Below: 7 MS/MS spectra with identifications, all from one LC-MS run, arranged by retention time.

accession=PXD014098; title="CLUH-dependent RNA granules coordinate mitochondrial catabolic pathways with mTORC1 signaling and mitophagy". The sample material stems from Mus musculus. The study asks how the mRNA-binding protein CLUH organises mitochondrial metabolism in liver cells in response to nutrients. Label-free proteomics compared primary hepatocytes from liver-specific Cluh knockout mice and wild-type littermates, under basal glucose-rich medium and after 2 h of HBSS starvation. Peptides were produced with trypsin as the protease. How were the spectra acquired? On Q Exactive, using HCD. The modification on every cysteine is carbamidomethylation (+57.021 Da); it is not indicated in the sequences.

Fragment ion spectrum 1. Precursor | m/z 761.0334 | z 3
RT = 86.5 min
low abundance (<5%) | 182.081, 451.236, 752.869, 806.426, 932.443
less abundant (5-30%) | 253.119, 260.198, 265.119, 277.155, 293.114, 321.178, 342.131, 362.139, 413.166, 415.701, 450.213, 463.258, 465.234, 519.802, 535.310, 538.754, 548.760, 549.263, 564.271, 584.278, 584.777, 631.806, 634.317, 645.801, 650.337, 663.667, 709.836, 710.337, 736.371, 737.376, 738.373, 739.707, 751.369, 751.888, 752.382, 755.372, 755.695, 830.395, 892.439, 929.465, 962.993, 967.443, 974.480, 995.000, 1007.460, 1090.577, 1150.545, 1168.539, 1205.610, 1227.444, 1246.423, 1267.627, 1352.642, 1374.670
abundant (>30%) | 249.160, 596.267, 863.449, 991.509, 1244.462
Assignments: 260.198 y2 +IK, 806.426 y8, 863.449 y9 +G, 991.509 y10 +Q, 1090.577 y11 +V, 1205.610 y12 +D, 1352.642 y13 +M(+15.99), 995.000 y18²⁺, 663.667 y18³⁺, 293.114 b2 +YE, 830.395 b6, 415.701 b6²⁺, 929.465 b7 +V, 465.234 b7²⁺, 538.754 b8²⁺ +M(+15.99), 596.267 b9²⁺ +D, 645.801 b10²⁺ +V, 709.836 b11²⁺ +Q, 974.480 y10-NH3, 962.993 y18-CH4SO²⁺, 265.119 a2, 739.707 p-CH4SO³⁺, 362.139 VM(+15.99)D internal, 710.337 b11²⁺ isotope
Proposed peptide: YEPRFHVM(+15.99)DVQGSTEASAIK
Match confidence: 0.90
Competing matches: -
Share of listed intensity explained: 37%
Taxon: Mus musculus
Observed mass: 2280.078 Da

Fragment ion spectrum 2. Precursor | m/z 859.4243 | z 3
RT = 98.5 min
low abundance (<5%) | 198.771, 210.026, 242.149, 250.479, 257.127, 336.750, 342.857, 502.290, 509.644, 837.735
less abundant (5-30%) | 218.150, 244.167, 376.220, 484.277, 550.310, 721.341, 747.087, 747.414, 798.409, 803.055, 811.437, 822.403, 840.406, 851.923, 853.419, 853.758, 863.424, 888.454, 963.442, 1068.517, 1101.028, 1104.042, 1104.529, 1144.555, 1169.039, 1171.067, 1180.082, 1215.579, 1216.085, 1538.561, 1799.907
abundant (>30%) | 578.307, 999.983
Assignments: 218.150 y2 +AK, 376.220 y4 +SA, 721.341 y12²⁺, 999.983 y17²⁺, 1068.517 y18²⁺ +H, 1104.042 y19²⁺ +A, 242.149 b3 +LGA, 578.307 b6 +QAH, 1101.028 b19²⁺, 1144.555 b20²⁺ +S, 1180.082 b21²⁺ +A, 1215.579 b22²⁺ +A, 1171.067 b21-H2O²⁺, 550.310 a6, 853.419 p-H2O³⁺, 853.758 p-NH3³⁺, 257.127 GAQ internal
Proposed peptide: LGAQAHPFVVDCSQREEIYSAAK
Match confidence: 0.90
Competing matches: -
Share of listed intensity explained: 63%
Taxon: Mus musculus
Observed mass: 2575.251 Da

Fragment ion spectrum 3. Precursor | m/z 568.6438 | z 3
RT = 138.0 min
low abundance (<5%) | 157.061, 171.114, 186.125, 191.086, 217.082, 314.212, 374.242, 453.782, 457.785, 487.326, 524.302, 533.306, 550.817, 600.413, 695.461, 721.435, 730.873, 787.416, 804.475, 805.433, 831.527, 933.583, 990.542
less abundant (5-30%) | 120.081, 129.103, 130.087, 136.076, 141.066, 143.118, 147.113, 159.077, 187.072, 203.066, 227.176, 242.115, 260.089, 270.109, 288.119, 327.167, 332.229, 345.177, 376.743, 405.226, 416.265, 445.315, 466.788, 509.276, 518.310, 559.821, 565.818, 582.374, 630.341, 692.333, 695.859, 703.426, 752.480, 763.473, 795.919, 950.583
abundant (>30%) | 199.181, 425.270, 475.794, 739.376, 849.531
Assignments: 509.276 y9²⁺, 565.818 y10²⁺ +L, 630.341 y11²⁺ +E, 695.859 y12²⁺ +M, 739.376 y13²⁺ +S, 795.919 y14²⁺ +L, 227.176 b2 +LL, 314.212 b3 +S, 199.181 a2
Proposed peptide: LLSMELQEALSRTGR
Match confidence: 0.90
Competing matches: -
Share of listed intensity explained: 24%
Taxon: Mus musculus
Observed mass: 1702.910 Da
Likely co-fragmented peptide: SDGIYIINLK/2 at m/z 568.32, with 147.113 y1, 203.066 b2, 260.089 b3, 374.242 y3, 487.326 y4, 600.413 y5, 763.473 y6, 933.583 y8

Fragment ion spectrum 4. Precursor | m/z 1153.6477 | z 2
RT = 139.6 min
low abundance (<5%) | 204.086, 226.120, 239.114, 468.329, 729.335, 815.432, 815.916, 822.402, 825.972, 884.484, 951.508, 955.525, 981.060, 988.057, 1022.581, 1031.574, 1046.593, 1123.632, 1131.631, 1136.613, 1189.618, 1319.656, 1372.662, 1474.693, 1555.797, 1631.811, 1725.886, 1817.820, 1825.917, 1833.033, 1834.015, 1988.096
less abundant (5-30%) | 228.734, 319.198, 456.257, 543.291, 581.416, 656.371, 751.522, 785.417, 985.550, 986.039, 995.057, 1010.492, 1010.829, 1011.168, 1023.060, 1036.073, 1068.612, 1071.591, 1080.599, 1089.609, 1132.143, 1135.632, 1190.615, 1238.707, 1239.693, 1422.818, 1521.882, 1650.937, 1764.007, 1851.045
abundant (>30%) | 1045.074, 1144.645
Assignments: 319.198 y3 +TAK, 456.257 y4 +H, 543.291 y5 +S, 656.371 y6 +I, 785.417 y7 +E, 884.484 y8 +V, 955.525 y9 +A, 1068.612 y10 +L, 1555.797 y16, 1725.886 y18 +GI, 468.329 b4, 581.416 b5 +I, 751.522 b7 +GI, 1238.707 b13, 1422.818 b15 +LA, 1521.882 b16 +V, 1650.937 b17 +E, 825.972 b17²⁺, 1764.007 b18 +I, 1851.045 b19 +S, 1988.096 b20 +H, 1045.074 b21²⁺ +T, 1080.599 b22²⁺ +A, 1833.033 b19-H2O, 1834.015 b19-NH3, 985.550 b20-H2O²⁺, 986.039 b20-NH3²⁺, 1036.073 b21-H2O²⁺, 1071.591 b22-H2O²⁺, 1144.645 p-H2O²⁺, 239.114 HT internal
Proposed peptide: RVIVIGIGNSGGDLAVEISHTAK
Match confidence: 0.99
Competing matches: -
Share of listed intensity explained: 70%
Taxon: Mus musculus
Observed mass: 2305.281 Da

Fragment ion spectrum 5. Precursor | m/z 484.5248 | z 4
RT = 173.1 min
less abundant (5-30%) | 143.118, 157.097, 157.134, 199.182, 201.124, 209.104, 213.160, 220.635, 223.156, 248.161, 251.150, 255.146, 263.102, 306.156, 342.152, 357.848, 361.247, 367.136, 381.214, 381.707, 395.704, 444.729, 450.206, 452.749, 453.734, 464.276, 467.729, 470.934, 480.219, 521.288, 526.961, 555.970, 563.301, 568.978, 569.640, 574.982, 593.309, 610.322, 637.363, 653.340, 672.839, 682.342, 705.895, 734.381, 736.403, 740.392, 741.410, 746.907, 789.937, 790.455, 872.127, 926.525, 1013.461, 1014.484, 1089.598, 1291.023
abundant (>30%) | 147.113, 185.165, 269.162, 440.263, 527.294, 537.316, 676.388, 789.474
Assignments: 147.113 y1 +K, 248.161 y2 +T, 361.247 y3 +L, 563.301 y5 +SD, 676.388 y6 +L, 789.474 y7 +L, 926.525 y8 +H, 1089.598 y9 +Y, 637.363 y11²⁺ +IA, 705.895 y12²⁺ +H, 470.934 y12³⁺, 741.410 y13²⁺ +A, 789.937 y14²⁺ +P, 526.961 y14³⁺, 555.970 y15³⁺ +S, 574.982 y16³⁺ +G, 213.160 b2 +LV, 185.165 a2, 157.097 VG internal, 201.124 LS internal, 209.104 AH internal, 223.156 HI-CO internal, 251.150 HI internal, 306.156 PAH internal, 653.340 PAHIAY internal, 527.294 y14³⁺ isotope
Proposed peptide: LVGSPAHIAYHLLSDLTK
Match confidence: 0.99
Competing matches: -
Share of listed intensity explained: 49%
Taxon: Mus musculus
Observed mass: 1934.070 Da
Likely co-fragmented peptide: DNHLLGTFDLTGIPPAPR/4 at m/z 484.26, with 367.136 b3, 440.263 y4, 480.219 b4, 537.316 y5, 593.309 b5

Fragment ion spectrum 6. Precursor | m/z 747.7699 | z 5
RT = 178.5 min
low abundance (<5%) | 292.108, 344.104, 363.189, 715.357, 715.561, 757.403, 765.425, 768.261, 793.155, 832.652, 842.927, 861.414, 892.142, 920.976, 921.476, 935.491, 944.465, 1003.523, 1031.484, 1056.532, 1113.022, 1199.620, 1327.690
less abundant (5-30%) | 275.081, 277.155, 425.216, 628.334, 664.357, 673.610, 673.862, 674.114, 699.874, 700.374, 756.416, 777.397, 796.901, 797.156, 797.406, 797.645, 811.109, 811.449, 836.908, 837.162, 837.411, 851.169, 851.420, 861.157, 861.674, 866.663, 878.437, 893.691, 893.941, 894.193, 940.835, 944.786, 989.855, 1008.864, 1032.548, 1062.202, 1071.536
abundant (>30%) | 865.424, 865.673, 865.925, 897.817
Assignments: 363.189 y3 +SEK, 628.334 y6 +PPA, 1327.690 y12, 664.357 y12²⁺, 699.874 y13²⁺ +A, 756.416 y14²⁺ +L, 920.976 y17²⁺ +AEE, 765.425 y21³⁺, 811.109 y22³⁺ +H, 897.817 y24³⁺ +PY, 940.835 y25³⁺ +E, 989.855 y26³⁺ +F, 1008.864 y27³⁺ +G, 1062.202 y28³⁺ +C, 277.155 b2 +YI, 275.081 GGC internal, 700.374 y13²⁺ isotope, 811.449 y22³⁺ isotope, 921.476 y17²⁺ isotope
Proposed peptide: YIGGCCGFEPYHIRAIAEELAPERGFLPPASEK
Match confidence: 0.90
Competing matches: -
Share of listed intensity explained: 33%
Observed mass: 3733.813 Da

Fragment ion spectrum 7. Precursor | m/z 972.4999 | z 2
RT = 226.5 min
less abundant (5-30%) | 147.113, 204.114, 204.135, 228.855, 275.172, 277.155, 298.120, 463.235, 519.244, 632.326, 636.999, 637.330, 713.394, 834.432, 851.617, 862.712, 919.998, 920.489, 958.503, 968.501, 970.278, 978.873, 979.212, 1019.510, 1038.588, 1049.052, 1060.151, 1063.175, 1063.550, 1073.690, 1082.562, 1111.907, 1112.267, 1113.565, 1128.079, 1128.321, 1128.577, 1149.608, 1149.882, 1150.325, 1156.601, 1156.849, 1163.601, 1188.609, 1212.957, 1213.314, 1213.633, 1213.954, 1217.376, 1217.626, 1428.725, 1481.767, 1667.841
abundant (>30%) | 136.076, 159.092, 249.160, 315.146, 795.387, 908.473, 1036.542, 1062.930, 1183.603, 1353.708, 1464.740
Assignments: 147.113 y1 +K, 204.135 y2 +G, 275.172 y3 +A, 519.244 y5 +DE, 632.326 y6 +L, 795.387 y7 +Y, 1183.603 y10 +FQL, 1353.708 y12 +GL, 1481.767 y13 +Q, 1667.841 y14 +W, 834.432 y14²⁺, 277.155 b2 +YL, 463.235 b3 +W, 908.473 b7, 1036.542 b8 +Q, 1149.608 b9 +L, 1464.740 y13-NH3, 1019.510 b8-NH3, 249.160 a2, 315.146 WQ internal, 136.076 immonium Y, 159.092 immonium W
Proposed peptide: YLWQGLFQLYLDEAGK
Match confidence: 0.99
Competing matches: -
Share of listed intensity explained: 53%
Taxon: Mus musculus
Observed mass: 1942.985 Da